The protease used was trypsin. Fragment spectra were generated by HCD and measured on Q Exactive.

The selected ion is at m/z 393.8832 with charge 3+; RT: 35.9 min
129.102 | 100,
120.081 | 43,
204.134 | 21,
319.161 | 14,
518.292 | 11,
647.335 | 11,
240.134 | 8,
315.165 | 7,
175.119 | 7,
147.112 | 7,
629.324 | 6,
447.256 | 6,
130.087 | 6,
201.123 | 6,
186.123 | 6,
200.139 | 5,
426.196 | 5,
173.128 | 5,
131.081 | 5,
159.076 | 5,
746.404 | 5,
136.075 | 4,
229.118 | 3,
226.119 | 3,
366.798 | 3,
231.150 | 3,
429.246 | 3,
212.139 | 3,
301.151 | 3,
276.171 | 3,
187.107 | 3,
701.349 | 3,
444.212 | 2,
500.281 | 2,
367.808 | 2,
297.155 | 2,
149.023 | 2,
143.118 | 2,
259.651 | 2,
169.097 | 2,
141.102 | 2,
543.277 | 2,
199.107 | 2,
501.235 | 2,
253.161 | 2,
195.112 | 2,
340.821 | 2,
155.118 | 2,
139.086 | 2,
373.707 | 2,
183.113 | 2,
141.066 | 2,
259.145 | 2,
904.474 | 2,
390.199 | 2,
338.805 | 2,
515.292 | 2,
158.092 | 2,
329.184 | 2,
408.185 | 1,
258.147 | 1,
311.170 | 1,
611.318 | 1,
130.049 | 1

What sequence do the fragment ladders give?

With a charge of 3+, the precursor at m/z 393.8832 amounts to 1178.628 Da as a neutral molecule.

The y series is read from the C-terminus and starts from water plus a proton (19.018):
y1 147.112: +128.094 = K
y2 204.134: +57.022 = G
y3 319.161: +115.027 = D
y4 447.256: +128.095 = K
y5 518.292: +71.036 = A
y6 647.335: +129.043 = E
y7 746.404: +99.069 = V
y9 904.474: +158.070 = a gap that fits A + S, or G + T (order open)
Intact peptide (MH+) less the final y ion: 275.16 = a gap that fits F + K (order open)

The steps fix <275.16><158.070>VEAKDGK, where a mass stands for residues that they leave open.

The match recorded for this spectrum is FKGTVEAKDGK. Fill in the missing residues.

Gap 275.16 -> FK (275.163)
Gap 158.070 -> GT (158.069)
The peptide's calculated mass is 1178.630 Da.

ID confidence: secure
Assigned peaks:
120.081  immonium F
129.102  y1-H2O
130.087  y1-NH3
131.081  int. GT-CO
141.066  int. GT-H2O
147.112  y1
158.092  b3-H2O^2+
159.076  int. GT
173.128  int. TV-CO
183.113  int. TV-H2O
186.123  y2-H2O
187.107  y2-NH3
200.139  int. AK
201.123  int. TV
204.134  y2
229.118  int. VE
240.134  int. GTV-H2O
258.147  int. GTV
259.145  b2-NH3
259.651  y5^2+
276.171  b2
301.151  y3-H2O
311.170  int. EAK-H2O
315.165  y6-H2O^2+
319.161  y3
329.184  int. EAK
373.707  y7^2+
429.246  y4-H2O
444.212  int. EAKD
447.256  y4
500.281  y5-H2O
518.292  y5
629.324  y6-H2O
647.335  y6
746.404  y7
904.474  y9